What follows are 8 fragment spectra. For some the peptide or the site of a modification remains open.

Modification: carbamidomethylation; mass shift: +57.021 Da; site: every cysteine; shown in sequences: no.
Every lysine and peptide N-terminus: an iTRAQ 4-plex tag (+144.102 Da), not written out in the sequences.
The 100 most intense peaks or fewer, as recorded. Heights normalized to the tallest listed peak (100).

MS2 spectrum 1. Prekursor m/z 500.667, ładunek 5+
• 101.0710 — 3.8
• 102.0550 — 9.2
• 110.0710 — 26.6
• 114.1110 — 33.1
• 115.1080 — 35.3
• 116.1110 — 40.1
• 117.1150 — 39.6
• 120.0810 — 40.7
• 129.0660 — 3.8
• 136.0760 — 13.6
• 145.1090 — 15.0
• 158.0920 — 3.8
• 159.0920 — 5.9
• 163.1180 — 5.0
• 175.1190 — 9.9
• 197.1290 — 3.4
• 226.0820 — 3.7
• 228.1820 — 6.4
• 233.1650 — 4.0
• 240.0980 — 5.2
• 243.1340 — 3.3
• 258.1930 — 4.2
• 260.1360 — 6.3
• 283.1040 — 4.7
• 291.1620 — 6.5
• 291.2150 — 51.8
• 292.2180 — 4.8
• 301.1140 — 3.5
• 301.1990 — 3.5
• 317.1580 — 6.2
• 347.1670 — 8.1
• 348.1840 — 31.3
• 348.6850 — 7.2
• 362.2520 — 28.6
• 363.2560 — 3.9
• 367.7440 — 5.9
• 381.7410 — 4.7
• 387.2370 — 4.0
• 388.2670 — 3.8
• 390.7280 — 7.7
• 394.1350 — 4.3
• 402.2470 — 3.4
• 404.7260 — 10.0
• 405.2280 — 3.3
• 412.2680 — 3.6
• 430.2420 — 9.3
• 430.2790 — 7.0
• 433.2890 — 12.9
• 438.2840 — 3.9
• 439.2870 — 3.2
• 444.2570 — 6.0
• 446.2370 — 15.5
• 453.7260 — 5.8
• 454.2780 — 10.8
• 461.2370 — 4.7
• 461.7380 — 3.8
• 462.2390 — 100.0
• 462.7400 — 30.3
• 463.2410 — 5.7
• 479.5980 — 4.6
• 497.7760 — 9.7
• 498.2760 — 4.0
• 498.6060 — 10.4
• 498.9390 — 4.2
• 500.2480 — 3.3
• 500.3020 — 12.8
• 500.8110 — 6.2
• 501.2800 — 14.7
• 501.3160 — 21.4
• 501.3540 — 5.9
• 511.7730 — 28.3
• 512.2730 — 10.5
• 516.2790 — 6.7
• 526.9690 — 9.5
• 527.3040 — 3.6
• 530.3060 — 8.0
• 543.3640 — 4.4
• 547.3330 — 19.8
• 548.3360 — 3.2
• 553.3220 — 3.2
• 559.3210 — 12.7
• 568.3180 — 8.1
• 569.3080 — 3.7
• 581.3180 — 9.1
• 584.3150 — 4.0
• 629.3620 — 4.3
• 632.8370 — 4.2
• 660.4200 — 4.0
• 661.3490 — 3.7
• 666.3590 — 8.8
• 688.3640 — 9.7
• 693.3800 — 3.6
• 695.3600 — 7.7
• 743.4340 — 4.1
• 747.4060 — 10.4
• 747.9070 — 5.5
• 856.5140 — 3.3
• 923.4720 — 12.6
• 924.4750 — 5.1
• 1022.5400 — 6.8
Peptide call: LGEHNIDVLEGNEQFINAAK (0.99)
Matched intensity: 67%; Cleavages seen: 15 of 19; Taxon: Sus scrofa
Explained peaks:
- 291.2150: y(1)
- 362.2520: y(2)
- 433.2890: y(3)
- 547.3330: y(4)
- 660.4200: y(5)
- 258.1930: b(1)
- 444.2570: b(3)
- 581.3180: b(4)
- 291.1620: b(4)^2
- 695.3600: b(5)
- 348.1840: b(5)^2
- 404.7260: b(6)^2
- 923.4720: b(7)
- 462.2390: b(7)^2
- 1022.5400: b(8)
- 511.7730: b(8)^2
- 568.3180: b(9)^2
- 632.8370: b(10)^2
- 661.3490: b(11)^2
- 530.3060: y(4)-NH3
- 453.7260: b(7)-NH3^2
- 553.3220: a(4)
- 243.1340: int LE
- 283.1040: int EGN-H2O
- 301.1140: int EGN
- 446.2370: int FINA
- 101.0710: Q immonium
- 102.0550: E immonium
- 110.0710: H immonium
- 120.0810: F immonium
- 145.1090: intact tag
- 114.1110: reporter ion
- 115.1080: reporter ion
- 116.1110: reporter ion
- 117.1150: reporter ion
- 292.2180: y(1) isotope
- 348.6850: b(5)^2 isotope
- 363.2560: y(2) isotope
- 405.2280: b(6)^2 isotope
- 462.7400: b(7)^2 isotope
- 463.2410: b(7)^2 2nd isotope
- 512.2730: b(8)^2 isotope
- 548.3360: y(4) isotope
- 924.4750: b(7) isotope

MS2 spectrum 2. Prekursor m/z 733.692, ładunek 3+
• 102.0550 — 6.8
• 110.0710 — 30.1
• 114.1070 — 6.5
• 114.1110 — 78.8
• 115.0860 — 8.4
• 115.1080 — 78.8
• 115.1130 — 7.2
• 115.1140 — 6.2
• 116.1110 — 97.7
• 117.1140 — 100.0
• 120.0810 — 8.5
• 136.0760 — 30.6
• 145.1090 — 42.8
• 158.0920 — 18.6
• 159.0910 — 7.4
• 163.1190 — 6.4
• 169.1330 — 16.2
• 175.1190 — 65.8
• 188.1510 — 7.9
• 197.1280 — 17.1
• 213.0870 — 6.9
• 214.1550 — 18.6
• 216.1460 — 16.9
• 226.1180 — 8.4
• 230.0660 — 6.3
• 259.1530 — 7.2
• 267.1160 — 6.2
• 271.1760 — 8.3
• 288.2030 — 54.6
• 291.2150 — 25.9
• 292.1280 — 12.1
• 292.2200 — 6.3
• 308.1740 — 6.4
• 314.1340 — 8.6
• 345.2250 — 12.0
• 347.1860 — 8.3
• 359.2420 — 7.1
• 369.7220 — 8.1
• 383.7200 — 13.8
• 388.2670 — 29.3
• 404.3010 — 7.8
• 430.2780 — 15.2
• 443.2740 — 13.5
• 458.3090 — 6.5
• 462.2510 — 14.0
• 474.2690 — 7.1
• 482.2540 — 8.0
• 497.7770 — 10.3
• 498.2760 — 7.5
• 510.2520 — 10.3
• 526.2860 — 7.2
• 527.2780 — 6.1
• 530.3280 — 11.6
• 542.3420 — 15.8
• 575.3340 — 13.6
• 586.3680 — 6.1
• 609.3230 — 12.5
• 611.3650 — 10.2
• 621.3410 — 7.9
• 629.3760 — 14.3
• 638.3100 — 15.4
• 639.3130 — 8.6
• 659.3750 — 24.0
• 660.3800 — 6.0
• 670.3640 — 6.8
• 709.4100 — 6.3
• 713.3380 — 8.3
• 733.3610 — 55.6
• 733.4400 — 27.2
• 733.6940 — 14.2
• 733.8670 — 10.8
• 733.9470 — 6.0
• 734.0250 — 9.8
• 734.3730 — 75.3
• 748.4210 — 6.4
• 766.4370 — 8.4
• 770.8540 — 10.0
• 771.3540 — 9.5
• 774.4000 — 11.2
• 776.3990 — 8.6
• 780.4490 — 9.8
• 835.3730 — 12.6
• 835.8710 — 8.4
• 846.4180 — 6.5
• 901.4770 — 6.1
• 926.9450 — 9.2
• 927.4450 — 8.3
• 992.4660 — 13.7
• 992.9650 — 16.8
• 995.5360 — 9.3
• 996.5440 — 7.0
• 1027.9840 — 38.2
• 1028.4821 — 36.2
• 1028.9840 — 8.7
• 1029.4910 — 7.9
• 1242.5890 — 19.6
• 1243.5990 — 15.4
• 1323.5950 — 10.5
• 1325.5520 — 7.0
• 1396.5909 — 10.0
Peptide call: AMYQYRPQNEDELELR (0.99)
Matched intensity: 52%; Cleavages seen: 10 of 15; Taxon: Mus musculus
Explained peaks:
- 175.1190: y(1)
- 288.2030: y(2)
- 530.3280: y(4)
- 659.3750: y(5)
- 774.4000: y(6)
- 1242.5890: y(10)
- 926.9450: y(14)^2
- 992.4660: y(15)^2
- 216.1460: b(1)
- 347.1860: b(2)
- 510.2520: b(3)
- 638.3100: b(4)
- 713.3380: b(10)^2
- 770.8540: b(11)^2
- 835.3730: b(12)^2
- 158.0920: y(1)-NH3
- 271.1760: y(2)-NH3
- 188.1510: a(1)
- 482.2540: a(3)
- 733.6940: precursor^3
- 102.0550: E immonium
- 136.0760: Y immonium
- 145.1090: intact tag
- 114.1070: reporter ion
- 114.1110: reporter ion
- 115.1080: reporter ion
- 115.1130: reporter ion
- 115.1140: reporter ion
- 116.1110: reporter ion
- 117.1140: reporter ion
- 639.3130: b(4) isotope
- 660.3800: y(5) isotope
- 734.0250: precursor^3 isotope
- 771.3540: b(11)^2 isotope
- 835.8710: b(12)^2 isotope
- 927.4450: y(14)^2 isotope
- 992.9650: y(15)^2 isotope
- 1243.5990: y(10) isotope

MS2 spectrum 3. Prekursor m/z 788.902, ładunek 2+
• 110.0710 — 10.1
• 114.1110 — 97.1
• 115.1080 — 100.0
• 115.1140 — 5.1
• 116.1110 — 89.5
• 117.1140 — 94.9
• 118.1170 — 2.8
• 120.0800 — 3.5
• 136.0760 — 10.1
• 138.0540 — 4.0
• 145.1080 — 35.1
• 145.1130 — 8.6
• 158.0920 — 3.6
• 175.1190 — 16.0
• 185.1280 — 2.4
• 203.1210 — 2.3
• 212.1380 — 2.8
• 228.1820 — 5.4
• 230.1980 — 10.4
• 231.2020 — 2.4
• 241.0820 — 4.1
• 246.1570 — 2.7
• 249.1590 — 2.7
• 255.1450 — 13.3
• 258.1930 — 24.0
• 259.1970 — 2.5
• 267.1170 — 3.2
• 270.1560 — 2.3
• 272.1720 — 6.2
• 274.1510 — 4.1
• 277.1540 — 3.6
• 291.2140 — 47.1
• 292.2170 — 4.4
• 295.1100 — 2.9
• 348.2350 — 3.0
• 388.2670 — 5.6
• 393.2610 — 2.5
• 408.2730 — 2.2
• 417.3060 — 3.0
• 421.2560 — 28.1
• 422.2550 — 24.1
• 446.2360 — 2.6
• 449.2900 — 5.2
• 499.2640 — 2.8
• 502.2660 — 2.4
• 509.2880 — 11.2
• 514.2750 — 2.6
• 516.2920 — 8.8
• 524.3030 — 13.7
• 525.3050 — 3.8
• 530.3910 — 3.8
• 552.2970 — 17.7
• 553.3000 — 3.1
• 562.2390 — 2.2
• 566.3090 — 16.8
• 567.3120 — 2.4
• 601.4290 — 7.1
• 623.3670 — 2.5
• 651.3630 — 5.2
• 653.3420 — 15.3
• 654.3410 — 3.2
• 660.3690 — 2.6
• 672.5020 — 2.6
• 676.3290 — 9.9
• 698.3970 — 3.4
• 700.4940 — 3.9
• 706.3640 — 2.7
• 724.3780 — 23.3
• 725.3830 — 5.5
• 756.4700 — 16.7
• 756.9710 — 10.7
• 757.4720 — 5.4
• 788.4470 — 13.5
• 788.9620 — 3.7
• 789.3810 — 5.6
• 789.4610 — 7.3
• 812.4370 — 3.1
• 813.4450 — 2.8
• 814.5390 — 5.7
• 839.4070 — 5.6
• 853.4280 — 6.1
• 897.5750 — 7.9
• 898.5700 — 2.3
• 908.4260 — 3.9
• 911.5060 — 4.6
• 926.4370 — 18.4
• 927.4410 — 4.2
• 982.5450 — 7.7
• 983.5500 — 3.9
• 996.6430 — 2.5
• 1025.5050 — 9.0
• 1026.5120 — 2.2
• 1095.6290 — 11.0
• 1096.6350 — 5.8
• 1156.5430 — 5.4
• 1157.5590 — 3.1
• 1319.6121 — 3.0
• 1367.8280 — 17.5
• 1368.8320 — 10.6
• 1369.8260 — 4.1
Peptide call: LYMVSDASGSMK (0.99)
Matched intensity: 68%; Cleavages seen: 10 of 11; Taxon: Mus musculus
Explained peaks:
- 291.2140: y(1)
- 509.2880: y(3)
- 566.3090: y(4)
- 653.3420: y(5)
- 724.3780: y(6)
- 839.4070: y(7)
- 926.4370: y(8)
- 1025.5050: y(9)
- 1156.5430: y(10)
- 1319.6121: y(11)
- 258.1930: b(1)
- 421.2560: b(2)
- 552.2970: b(3)
- 651.3630: b(4)
- 853.4280: b(6)
- 706.3640: y(6)-H2O
- 908.4260: y(8)-H2O
- 230.1980: a(1)
- 393.2610: a(2)
- 524.3030: a(3)
- 623.3670: a(4)
- 267.1170: int YM-CO
- 295.1100: int YM
- 136.0760: Y immonium
- 145.1080: intact tag
- 114.1110: reporter ion
- 115.1080: reporter ion
- 115.1140: reporter ion
- 116.1110: reporter ion
- 117.1140: reporter ion
- 118.1170: reporter ion isotope
- 231.2020: a(1) isotope
- 259.1970: b(1) isotope
- 292.2170: y(1) isotope
- 525.3050: a(3) isotope
- 553.3000: b(3) isotope
- 567.3120: y(4) isotope
- 654.3410: y(5) isotope
- 725.3830: y(6) isotope
- 927.4410: y(8) isotope
- 1026.5120: y(9) isotope

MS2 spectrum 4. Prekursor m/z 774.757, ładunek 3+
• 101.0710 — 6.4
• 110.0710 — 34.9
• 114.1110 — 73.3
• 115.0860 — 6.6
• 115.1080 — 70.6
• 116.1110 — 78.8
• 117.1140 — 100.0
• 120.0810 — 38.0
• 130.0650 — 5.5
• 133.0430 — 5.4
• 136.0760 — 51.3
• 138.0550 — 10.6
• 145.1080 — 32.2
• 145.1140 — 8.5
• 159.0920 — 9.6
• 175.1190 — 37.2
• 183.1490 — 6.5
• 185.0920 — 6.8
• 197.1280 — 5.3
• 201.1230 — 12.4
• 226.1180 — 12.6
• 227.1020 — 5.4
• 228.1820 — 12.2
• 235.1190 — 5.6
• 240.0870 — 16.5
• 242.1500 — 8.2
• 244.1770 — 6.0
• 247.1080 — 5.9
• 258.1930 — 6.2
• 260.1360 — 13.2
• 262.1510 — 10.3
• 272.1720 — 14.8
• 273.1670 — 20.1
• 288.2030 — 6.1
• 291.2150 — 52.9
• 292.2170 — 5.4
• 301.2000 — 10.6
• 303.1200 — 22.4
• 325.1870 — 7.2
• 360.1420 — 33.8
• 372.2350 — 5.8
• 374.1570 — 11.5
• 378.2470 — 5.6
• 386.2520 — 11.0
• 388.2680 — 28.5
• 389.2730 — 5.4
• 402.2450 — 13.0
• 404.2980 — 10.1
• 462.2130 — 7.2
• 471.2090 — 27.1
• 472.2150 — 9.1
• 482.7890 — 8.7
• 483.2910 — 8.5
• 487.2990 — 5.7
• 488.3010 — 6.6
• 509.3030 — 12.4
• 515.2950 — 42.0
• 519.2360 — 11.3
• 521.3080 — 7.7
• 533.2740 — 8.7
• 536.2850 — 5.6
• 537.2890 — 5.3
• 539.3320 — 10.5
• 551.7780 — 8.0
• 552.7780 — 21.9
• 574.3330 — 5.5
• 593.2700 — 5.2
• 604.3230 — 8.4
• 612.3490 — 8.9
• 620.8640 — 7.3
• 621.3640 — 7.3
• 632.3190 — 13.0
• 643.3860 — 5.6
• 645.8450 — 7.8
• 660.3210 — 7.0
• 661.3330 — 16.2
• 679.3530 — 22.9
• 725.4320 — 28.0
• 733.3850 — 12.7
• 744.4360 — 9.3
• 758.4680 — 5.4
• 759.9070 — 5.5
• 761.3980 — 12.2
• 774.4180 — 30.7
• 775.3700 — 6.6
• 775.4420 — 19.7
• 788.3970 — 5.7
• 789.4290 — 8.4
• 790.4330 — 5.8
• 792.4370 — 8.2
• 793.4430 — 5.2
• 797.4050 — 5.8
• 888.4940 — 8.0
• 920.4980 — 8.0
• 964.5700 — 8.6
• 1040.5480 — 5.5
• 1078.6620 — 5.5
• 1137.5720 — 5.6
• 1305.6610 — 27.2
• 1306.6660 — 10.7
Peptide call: DMAGLLKPAACTMLVSSLR (0.90)
Matched intensity: 34%; Cleavages seen: 9 of 18
Explained peaks:
- 175.1190: y(1)
- 288.2030: y(2)
- 1137.5720: y(10)
- 1305.6610: y(12)
- 789.4290: y(13)^2
- 260.1360: b(1)
- 462.2130: b(3)
- 519.2360: b(4)
- 632.3190: b(5)
- 509.3030: b(7)^2
- 888.4940: y(8)-H2O
- 604.3230: a(5)
- 133.0430: C(cam) immonium
- 145.1080: intact tag
- 114.1110: reporter ion
- 115.1080: reporter ion
- 116.1110: reporter ion
- 117.1140: reporter ion
- 1306.6660: y(12) isotope

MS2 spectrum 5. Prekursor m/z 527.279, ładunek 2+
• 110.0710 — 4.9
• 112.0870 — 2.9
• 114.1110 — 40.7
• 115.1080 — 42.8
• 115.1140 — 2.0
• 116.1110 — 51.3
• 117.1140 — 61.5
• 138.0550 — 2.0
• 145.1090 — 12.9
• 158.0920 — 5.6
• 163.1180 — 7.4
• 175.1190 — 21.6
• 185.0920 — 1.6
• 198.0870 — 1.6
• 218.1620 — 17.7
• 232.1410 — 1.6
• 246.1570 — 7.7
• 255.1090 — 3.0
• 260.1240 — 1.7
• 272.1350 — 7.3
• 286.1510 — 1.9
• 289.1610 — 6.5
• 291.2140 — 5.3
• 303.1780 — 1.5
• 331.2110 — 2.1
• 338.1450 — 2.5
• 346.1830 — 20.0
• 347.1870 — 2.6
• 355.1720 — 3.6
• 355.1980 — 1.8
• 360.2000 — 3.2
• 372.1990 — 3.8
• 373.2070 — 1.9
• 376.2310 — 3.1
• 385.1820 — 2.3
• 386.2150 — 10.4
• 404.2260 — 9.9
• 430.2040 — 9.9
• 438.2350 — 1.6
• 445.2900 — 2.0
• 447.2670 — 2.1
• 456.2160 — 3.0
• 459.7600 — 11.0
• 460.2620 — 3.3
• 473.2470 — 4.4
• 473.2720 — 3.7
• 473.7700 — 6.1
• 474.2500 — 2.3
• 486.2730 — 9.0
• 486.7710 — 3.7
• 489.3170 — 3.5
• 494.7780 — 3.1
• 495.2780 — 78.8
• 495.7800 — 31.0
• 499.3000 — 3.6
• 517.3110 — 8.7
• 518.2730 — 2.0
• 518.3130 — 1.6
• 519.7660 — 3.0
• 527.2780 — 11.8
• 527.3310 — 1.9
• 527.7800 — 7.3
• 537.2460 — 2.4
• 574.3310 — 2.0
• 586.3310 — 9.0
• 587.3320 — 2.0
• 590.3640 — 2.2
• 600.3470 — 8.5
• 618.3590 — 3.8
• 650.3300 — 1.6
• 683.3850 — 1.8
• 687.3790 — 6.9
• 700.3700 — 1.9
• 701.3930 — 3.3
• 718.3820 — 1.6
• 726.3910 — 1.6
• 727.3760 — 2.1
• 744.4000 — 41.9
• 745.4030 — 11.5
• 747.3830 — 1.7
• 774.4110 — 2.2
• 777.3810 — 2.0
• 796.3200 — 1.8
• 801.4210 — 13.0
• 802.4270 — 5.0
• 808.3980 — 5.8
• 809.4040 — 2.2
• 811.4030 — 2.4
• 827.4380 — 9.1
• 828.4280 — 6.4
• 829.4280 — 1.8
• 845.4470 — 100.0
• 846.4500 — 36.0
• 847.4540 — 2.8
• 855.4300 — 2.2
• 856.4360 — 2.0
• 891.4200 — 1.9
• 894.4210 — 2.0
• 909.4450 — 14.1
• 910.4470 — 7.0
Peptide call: TGTLTM(ox)NR (0.99)
Matched intensity: 62%; Cleavages seen: 7 of 7
Explained peaks:
- 175.1190: y(1)
- 289.1610: y(2)
- 537.2460: y(4)
- 650.3300: y(5)
- 808.3980: y(7)
- 246.1570: b(1)
- 303.1780: b(2)
- 404.2260: b(3)
- 517.3110: b(4)
- 618.3590: b(5)
- 158.0920: y(1)-NH3
- 272.1350: y(2)-NH3
- 372.1990: y(3)-CH4SO
- 473.2470: y(4)-CH4SO
- 260.1240: y(4)-H2O^2
- 586.3310: y(5)-CH4SO
- 687.3790: y(6)-CH4SO
- 744.4000: y(7)-CH4SO
- 386.2150: b(3)-H2O
- 499.3000: b(4)-H2O
- 600.3470: b(5)-H2O
- 701.3930: b(6)-CH4SO
- 747.3830: b(6)-H2O
- 218.1620: a(1)
- 376.2310: a(3)
- 489.3170: a(4)
- 590.3640: a(5)
- 495.2780: precursor-CH4SO^2
- 518.2730: precursor-H2O^2
- 527.2780: precursor^2
- 373.2070: int GTLT
- 112.0870: R-NH3 immonium
- 145.1090: intact tag
- 114.1110: reporter ion
- 115.1080: reporter ion
- 115.1140: reporter ion
- 116.1110: reporter ion
- 117.1140: reporter ion
- 474.2500: y(4)-CH4SO isotope
- 495.7800: precursor-CH4SO^2 isotope
- 518.3130: b(4) isotope
- 527.7800: precursor^2 isotope
- 587.3320: y(5)-CH4SO isotope
- 745.4030: y(7)-CH4SO isotope
- 809.4040: y(7) isotope

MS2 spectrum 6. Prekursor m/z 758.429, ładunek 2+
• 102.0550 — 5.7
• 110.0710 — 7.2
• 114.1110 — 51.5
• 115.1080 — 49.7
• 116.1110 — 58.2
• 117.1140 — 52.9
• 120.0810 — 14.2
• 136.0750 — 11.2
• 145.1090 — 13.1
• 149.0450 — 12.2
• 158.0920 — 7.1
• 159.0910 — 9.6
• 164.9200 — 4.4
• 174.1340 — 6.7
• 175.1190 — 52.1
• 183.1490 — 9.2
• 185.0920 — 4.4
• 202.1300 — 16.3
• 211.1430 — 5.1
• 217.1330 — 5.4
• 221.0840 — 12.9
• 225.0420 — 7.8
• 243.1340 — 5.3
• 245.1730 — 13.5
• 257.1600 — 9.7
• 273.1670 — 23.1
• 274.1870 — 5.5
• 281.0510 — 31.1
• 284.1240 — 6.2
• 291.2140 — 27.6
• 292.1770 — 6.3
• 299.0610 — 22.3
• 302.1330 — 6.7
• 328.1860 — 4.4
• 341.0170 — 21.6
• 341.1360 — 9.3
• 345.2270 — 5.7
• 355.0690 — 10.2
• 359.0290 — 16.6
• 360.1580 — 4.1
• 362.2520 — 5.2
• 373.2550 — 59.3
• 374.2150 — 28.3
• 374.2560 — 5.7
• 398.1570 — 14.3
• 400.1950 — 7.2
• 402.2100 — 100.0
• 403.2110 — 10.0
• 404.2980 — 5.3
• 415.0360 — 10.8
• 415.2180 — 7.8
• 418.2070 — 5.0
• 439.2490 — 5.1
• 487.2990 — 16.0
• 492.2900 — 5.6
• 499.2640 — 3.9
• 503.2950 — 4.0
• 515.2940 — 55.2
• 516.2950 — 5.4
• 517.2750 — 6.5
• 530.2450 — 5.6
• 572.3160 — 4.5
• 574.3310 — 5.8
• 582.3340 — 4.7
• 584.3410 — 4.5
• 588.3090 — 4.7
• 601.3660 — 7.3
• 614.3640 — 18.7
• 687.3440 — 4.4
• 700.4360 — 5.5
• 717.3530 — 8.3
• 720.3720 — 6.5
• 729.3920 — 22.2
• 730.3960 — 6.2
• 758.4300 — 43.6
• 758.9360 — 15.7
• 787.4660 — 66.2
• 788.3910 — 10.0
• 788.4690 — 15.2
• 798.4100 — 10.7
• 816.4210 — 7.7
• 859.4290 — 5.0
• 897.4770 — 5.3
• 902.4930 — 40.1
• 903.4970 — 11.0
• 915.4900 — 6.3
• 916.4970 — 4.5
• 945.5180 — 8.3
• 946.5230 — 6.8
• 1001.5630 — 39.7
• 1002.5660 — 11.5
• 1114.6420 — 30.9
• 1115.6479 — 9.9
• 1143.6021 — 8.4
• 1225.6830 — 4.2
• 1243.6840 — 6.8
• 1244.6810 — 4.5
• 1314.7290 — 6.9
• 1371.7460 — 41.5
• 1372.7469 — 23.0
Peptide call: QLDLDSILAEVR (0.99)
Matched intensity: 40%; Cleavages seen: 6 of 11; Taxon: Mus musculus
Explained peaks:
- 175.1190: y(1)
- 274.1870: y(2)
- 700.4360: y(6)
- 787.4660: y(7)
- 902.4930: y(8)
- 1243.6840: y(11)
- 273.1670: b(1)
- 614.3640: b(4)
- 729.3920: b(5)
- 816.4210: b(6)
- 158.0920: y(1)-NH3
- 257.1600: y(2)-NH3
- 1225.6830: y(11)-H2O
- 798.4100: b(6)-H2O
- 245.1730: a(1)
- 758.4300: precursor^2
- 102.0550: E immonium
- 145.1090: intact tag
- 114.1110: reporter ion
- 115.1080: reporter ion
- 116.1110: reporter ion
- 117.1140: reporter ion
- 730.3960: b(5) isotope
- 758.9360: precursor^2 isotope
- 788.4690: y(7) isotope
- 903.4970: y(8) isotope
- 1244.6810: y(11) isotope

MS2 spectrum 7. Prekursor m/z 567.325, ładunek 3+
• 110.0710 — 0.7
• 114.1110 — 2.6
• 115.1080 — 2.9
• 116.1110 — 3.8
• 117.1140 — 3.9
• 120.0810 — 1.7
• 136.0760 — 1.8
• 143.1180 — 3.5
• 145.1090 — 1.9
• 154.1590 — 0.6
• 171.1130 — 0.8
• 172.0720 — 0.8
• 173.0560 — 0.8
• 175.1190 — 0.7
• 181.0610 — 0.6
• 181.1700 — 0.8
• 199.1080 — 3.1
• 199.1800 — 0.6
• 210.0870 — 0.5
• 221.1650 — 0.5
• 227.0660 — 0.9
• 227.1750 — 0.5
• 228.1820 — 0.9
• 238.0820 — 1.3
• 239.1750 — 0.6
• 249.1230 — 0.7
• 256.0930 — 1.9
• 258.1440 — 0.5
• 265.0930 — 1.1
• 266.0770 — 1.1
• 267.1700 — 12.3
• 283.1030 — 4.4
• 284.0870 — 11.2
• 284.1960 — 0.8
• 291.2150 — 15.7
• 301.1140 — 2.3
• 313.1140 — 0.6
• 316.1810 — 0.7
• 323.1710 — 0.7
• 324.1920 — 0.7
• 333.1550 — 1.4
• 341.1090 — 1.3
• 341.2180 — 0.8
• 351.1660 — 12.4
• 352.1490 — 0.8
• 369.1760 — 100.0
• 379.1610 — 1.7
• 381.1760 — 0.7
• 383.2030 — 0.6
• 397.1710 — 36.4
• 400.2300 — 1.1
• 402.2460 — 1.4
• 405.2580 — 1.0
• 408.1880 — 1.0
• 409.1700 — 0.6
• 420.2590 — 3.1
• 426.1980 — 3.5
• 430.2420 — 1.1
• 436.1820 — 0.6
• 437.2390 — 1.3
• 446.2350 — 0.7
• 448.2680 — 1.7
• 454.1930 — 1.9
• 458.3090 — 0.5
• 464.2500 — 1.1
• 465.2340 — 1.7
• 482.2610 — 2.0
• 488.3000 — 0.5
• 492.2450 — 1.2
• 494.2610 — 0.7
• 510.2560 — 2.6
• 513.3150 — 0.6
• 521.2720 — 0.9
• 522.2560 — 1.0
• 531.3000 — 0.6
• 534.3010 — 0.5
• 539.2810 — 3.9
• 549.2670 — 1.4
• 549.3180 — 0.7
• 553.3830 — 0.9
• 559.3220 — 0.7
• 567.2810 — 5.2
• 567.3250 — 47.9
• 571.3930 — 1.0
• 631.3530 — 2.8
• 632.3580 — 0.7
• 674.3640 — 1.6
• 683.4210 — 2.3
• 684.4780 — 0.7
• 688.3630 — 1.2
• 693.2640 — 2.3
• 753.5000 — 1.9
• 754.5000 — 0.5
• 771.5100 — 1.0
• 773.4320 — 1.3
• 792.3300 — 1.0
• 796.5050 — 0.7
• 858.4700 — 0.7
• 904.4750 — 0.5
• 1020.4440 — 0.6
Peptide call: VGFPEVMLGILPGAR (0.90)
Matched intensity: 21%; Cleavages seen: 8 of 14; Taxon: Mus musculus
Explained peaks:
- 175.1190: y(1)
- 400.2300: y(4)
- 513.3150: y(5)
- 683.4210: y(7)
- 796.5050: y(8)
- 448.2680: b(3)
- 674.3640: b(5)
- 773.4320: b(6)
- 904.4750: b(7)
- 383.2030: y(4)-NH3
- 567.3250: precursor^3
- 120.0810: F immonium
- 145.1090: intact tag
- 114.1110: reporter ion
- 115.1080: reporter ion
- 116.1110: reporter ion
- 117.1140: reporter ion

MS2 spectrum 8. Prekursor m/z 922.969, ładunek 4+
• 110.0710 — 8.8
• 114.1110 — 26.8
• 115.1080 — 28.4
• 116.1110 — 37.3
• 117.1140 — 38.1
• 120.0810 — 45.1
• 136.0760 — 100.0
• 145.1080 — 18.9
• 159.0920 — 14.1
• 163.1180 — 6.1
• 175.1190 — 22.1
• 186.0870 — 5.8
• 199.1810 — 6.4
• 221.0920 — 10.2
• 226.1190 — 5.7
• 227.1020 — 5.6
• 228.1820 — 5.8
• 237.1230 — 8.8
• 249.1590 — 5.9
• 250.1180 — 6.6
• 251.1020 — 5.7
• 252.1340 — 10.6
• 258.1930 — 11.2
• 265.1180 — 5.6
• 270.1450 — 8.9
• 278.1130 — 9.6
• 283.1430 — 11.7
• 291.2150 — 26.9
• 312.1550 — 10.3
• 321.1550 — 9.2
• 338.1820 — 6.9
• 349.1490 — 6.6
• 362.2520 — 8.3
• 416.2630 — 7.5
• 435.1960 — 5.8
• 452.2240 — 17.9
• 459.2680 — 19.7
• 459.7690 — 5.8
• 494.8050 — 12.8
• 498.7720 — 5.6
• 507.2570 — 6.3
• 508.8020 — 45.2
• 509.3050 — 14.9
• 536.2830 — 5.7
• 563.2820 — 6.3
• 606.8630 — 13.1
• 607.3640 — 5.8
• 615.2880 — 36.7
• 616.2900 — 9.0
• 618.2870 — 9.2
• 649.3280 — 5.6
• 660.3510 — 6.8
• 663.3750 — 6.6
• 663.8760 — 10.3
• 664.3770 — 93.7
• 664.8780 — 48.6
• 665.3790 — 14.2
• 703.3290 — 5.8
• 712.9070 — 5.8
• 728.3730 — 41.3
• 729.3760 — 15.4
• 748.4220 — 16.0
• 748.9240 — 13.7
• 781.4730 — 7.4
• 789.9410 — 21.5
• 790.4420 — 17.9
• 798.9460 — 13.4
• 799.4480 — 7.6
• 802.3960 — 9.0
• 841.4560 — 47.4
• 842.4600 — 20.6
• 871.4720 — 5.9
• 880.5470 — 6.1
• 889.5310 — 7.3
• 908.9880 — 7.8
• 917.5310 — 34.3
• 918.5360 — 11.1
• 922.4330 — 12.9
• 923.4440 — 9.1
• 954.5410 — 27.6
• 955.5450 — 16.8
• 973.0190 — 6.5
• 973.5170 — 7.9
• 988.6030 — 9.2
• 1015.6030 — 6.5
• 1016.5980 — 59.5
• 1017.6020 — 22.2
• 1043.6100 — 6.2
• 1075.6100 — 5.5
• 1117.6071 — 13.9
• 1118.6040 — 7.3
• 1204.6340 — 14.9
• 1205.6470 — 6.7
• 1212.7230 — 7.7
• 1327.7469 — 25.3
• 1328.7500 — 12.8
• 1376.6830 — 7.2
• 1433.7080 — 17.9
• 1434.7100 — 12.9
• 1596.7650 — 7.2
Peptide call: unidentified

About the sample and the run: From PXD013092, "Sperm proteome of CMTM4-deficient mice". The sample derives from Mus musculus. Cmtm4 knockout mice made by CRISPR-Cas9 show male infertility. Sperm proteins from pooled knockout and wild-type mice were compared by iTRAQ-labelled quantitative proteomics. Conditions of this sample: material: sperm; itraq mix: Cmtm4 knockout and wild type. Proteins were proteolysed with trypsin. The experiment used Q Exactive as its mass spectrometer.